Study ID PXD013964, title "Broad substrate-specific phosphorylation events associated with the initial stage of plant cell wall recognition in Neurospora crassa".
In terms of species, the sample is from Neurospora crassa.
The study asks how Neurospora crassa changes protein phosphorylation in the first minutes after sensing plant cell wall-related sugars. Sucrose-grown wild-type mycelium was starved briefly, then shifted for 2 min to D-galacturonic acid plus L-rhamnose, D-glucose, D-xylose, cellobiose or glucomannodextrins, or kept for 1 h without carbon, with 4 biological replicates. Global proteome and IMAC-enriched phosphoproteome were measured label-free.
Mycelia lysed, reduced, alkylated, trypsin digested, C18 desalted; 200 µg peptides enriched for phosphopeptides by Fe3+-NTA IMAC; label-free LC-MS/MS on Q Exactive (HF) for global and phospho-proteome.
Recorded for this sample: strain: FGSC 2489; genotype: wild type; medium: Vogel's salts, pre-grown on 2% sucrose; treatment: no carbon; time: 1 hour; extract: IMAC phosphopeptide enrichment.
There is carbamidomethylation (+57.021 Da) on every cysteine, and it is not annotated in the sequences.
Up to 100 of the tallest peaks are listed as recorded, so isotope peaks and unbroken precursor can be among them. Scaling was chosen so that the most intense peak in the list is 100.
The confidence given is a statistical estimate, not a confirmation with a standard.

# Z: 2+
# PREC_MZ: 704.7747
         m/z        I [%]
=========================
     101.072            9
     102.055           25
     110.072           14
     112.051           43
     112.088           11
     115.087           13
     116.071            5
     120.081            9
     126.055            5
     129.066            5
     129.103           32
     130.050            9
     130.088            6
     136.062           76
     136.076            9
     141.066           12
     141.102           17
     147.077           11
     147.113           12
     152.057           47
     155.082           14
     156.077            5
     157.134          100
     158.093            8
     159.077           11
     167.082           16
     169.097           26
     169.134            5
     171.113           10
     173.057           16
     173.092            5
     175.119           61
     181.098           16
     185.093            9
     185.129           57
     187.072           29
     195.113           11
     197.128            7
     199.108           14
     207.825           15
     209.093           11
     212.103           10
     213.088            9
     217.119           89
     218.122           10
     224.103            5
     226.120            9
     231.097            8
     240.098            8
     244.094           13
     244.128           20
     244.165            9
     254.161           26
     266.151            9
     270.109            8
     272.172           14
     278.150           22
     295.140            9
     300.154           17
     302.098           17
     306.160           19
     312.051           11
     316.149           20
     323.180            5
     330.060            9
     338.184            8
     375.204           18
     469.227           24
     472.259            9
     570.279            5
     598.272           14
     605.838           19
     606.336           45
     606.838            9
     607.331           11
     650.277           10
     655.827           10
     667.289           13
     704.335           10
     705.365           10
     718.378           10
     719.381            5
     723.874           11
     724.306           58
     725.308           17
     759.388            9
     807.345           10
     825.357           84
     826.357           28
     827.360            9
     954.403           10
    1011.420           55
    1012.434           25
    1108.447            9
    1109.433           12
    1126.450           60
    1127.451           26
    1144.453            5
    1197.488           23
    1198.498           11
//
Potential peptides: {"IADGETGS(ph)EYMR": "98%"}
Molecular formula: C54H86N15O25PS
Explained intensity: 44%
Neutral mass: 1407.535 Da
Order not shown by the fragments: I1-A2, G4-S8
Peak labels:
* 175.12 = y(1)
* 306.16 = y(2)
* 469.23 = y(3)
* 598.27 = y(4)
* 1109.43 = y(9)
* 185.13 = b(2)
* 300.15 = b(3)
* 158.09 = y(1)-NH3
* 667.29 = y(5)-H3PO4
* 724.31 = y(6)-H3PO4
* 825.36 = y(7)-H3PO4
* 954.40 = y(8)-H3PO4
* 1011.42 = y(9)-H3PO4
* 1126.45 = y(10)-H3PO4
* 1197.49 = y(11)-H3PO4
* 157.13 = a(2)
* 272.17 = a(3)
* 244.09 = internal-ADG
* 302.10 = internal-DGE
* 102.06 = imm E
* 112.09 = imm R-NH3
* 136.08 = imm Y
* 725.31 = y(6)-H3PO4 isotope
* 826.36 = y(7)-H3PO4 isotope
* 827.36 = y(7)-H3PO4 2nd isotope
* 1012.43 = y(9)-H3PO4 isotope
* 1127.45 = y(10)-H3PO4 isotope
* 1198.50 = y(11)-H3PO4 isotope